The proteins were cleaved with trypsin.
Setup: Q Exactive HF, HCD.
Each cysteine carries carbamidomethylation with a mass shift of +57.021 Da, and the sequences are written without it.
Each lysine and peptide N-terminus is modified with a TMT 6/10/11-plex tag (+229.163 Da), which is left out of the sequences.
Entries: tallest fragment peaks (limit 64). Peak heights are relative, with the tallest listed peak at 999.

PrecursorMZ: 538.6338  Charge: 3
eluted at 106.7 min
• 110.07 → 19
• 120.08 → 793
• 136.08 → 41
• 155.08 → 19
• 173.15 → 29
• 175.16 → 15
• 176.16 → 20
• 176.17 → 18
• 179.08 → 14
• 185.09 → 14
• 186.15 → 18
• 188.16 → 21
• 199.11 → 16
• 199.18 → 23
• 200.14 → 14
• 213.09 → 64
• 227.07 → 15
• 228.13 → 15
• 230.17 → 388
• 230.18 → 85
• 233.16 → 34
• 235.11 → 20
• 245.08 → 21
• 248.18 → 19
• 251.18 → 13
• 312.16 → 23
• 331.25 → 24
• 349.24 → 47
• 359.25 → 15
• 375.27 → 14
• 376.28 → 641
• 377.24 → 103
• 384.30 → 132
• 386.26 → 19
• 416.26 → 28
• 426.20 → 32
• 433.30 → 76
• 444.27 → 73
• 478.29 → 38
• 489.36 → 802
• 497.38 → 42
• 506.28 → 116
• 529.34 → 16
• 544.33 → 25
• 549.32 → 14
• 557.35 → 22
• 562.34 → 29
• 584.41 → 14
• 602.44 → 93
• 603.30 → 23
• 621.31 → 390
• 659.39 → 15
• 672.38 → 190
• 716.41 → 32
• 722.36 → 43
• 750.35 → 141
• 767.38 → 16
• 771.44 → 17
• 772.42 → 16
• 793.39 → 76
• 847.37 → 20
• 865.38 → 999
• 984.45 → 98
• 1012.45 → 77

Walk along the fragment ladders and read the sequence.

From precursor m/z 538.6338 and charge 3+, the neutral mass comes to 1612.880 Da.

y series (read from the C-terminus; start 19.018, water plus a proton):
y1 376.28: +357.26 = K(+229.16)
y2 489.36: +113.08 = L/I
y3 602.44: +113.08 = L/I
Step from the final y ion to the whole peptide (MH+): 1011.45 = unidentified residues

The b series is read from the N-terminus and starts from a proton (1.007):
b1 377.24: +376.23 = F with the terminal +229.16
b2 506.28: +129.04 = E
b3 621.31: +115.03 = D
b4 750.35: +129.04 = E
b5 865.38: +115.03 = perhaps D
b6 1012.45: +147.07 = F
Mass difference, last b ion to MH+ minus H2O: 583.43 = unidentified residues

Result: FEDE[115.03 Da]FLLK, incomplete where a mass is shown. Any L could be I.

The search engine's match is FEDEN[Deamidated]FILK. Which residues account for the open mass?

Gap 115.03 -> N[Deamidated] (115.027)
Its calculated mass is 1612.875 Da, and the precursor gives 1612.880.

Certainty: almost certain, 99%
Annotated peaks:
imm. F: 120.08
int(ED-18): 227.07
whole tag: 230.17
int(ED): 245.08
a1: 349.24
y1-17: 359.25
y1: 376.28
b1: 377.24
a2: 478.29
y2: 489.36
b2: 506.28
y3: 602.44
b3-18: 603.30
b3: 621.31
a4: 722.36
b4: 750.35
b5-18: 847.37
b5: 865.38
a6: 984.45
b6: 1012.45